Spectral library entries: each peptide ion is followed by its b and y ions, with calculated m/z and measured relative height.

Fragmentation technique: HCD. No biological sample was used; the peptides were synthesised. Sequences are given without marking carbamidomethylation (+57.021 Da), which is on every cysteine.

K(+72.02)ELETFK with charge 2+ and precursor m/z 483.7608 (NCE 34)
'147.1128','94' (y1)
'294.1812','37' (y2)
'330.1660','100' (b2)
'395.2289','42' (y3)
'443.2500','26' (b3)
'524.2715','18' (y4)
'572.2926','4' (b4)
'637.3555','63' (y5)
'673.3403','3' (b5)
'766.3981','54' (y6)

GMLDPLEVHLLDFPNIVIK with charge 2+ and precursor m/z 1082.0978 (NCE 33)
'147.1128','100' (y1)
'189.0692','52' (b2)
'260.1969','77' (y2)
'302.1533','31' (b3)
'359.2653','50' (y3)
'417.1802','38' (b4)
'472.3493','20' (y4)
'654.8873','16' (y11(2+))
'683.4450','89' (y6)
'756.3597','39' (b7)
'789.4053','20' (b14(2+))
'830.5134','69' (y7)
'855.4280','19' (b8)
'874.0113','29' (y15(2+))
'945.5404','24' (y8)
'992.4870','39' (b9)
'1058.6245','48' (y9)
'1105.5710','40' (b10)
'1171.7085','42' (y10)
'1218.6552','19' (b11)
'1308.7675','71' (y11)
'1333.6820','33' (b12)
'1407.8358','23' (y12)
'1480.7505','38' (b13)
'1691.8462','26' (b15)
'1747.0153','20' (y15)

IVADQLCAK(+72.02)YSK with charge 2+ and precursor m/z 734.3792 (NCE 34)
'147.1128','21' (y1)
'213.1598','100' (b2)
'234.1448','28' (y2)
'284.1969','10' (b3)
'397.2082','33' (y3)
'399.2238','9' (b4)
'527.2824','7' (b5)
'597.3243','43' (y4)
'668.3614','41' (y5)

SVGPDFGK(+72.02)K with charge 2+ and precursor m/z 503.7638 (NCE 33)
'147.1128','9' (y1)
'187.1077','25' (b2)
'244.1292','5' (b3)
'333.6765','1' (y5(2+))
'341.1819','1' (b4)
'347.2289','12' (y2)
'382.2029','35' (y6(2+))
'404.2504','27' (y3)
'410.7136','19' (y7(2+))
'551.3188','40' (y4)
'666.3457','34' (y5)
'763.3985','18' (y6)
'820.4199','100' (y7)
'919.4883','2' (y8)

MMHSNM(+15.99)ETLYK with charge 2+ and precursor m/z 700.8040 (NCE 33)
'147.1128','82' (y1)
'310.1761','100' (y2)
'400.1472','71' (b3)
'423.2602','15' (y3)
'487.1792','13' (b4)
'524.3079','15' (y4)
'569.7635','77' (y9(2+))
'748.2575','11' (b6)
'877.3001','12' (b7)
'914.4288','12' (y7)
'978.3478','15' (b8)
'1001.4608','51' (y8)
'1091.4319','18' (b9)
'1138.5198','24' (y9)

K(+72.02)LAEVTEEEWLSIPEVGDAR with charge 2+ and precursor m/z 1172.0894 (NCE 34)
'175.1190','23' (y1)
'246.1561','93' (y2)
'314.2074','31' (b2)
'385.2445','34' (b3)
'418.2045','12' (y4)
'514.2871','20' (b4)
'517.2729','16' (y5)
'613.3555','5' (b5)
'743.3682','100' (y7)
'744.3668','74' (b12(2+))
'856.4523','15' (y8)
'943.4843','34' (y9)
'1056.5684','19' (y10)
'1242.6477','11' (y11)
'1371.6903','9' (y12)
'1500.7329','7' (y13)
'1629.7755','4' (y14)
'1730.8231','8' (y15)

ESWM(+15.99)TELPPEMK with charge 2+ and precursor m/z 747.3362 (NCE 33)
'147.1128','100' (y1)
'217.0819','16' (b2)
'278.1533','9' (y2)
'504.2487','13' (y4)
'601.3014','81' (y5)
'714.3855','14' (y6)
'944.4758','14' (y8)

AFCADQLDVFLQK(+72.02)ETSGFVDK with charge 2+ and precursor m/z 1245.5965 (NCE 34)
'147.1128','41' (y1)
'219.1128','33' (b2)
'262.1397','45' (y2)
'361.2082','35' (y3)
'508.2766','29' (y4)
'565.2980','38' (y5)
'652.3301','41' (y6)
'753.3777','100' (y7)
'882.4203','62' (y8)
'1082.5364','81' (y9)
'1210.5950','62' (y10)
'1323.6791','67' (y11)
'1470.7474','83' (y12)
'1569.8159','28' (y13)
'1684.8429','51' (y14)